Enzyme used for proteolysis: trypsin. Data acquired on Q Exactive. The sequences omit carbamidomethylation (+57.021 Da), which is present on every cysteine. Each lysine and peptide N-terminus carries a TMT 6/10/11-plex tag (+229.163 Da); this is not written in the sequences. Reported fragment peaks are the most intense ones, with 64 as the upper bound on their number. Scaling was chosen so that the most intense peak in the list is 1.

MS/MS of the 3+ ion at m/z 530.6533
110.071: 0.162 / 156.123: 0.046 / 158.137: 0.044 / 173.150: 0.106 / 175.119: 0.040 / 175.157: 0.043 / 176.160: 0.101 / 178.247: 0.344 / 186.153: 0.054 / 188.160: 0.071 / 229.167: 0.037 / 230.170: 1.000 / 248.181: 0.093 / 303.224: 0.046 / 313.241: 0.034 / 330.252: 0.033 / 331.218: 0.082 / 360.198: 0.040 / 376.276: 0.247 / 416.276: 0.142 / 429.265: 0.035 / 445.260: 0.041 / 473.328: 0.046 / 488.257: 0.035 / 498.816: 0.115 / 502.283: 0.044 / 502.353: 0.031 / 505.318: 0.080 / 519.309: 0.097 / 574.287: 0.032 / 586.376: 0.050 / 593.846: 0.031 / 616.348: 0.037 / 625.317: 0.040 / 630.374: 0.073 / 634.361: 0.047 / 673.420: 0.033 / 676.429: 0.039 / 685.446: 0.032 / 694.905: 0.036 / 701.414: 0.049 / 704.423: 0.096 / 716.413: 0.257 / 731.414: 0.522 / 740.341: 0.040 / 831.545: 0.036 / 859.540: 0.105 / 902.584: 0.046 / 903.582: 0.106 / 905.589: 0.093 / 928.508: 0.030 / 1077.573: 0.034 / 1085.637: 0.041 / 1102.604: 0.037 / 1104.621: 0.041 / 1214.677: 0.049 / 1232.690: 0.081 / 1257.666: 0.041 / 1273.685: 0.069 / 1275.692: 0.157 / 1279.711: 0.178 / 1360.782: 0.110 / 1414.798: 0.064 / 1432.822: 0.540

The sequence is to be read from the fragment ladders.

With a charge of 3+, the precursor at m/z 530.6533 amounts to 1588.938 Da as a neutral molecule.

y ladder from the C-terminus, baseline water + proton = 19.018:
y1 376.276: +357.258 = K(+229.16)
y2 505.318: +129.042 = E
y3 634.361: +129.043 = E
y4 731.414: +97.053 = P
From the last y ion to the intact peptide (MH+): 858.53 = residues not identified by this step

b series, N-terminal residue first, counted from a proton (1.007):
b1 331.218: +330.211 = T with the terminal +229.16
b2 445.260: +114.042 = N
b3 502.283: +57.023 = G
b4 859.540: +357.257 = K(+229.16)
b6 1085.637: +226.097 = possibly E + P (order not shown)
b7 1214.677: +129.040 = E
Gap between the last b ion and the whole peptide (MH+, less water): 357.26 = K(+229.16)

matched_peptide = TNGKPEEK; calculated_mass = 1588.939 Da.

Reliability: 0.99
Matched peaks:
y1	376.276
y2	505.318
y3	634.361
y4	731.414
y7++	630.374
b1	331.218
b2	445.260
b3	502.283
b4	859.540
b6	1085.637
b7	1214.677
y3-H2O	616.348
a1	303.224
a4	831.545
cleaved tag	230.170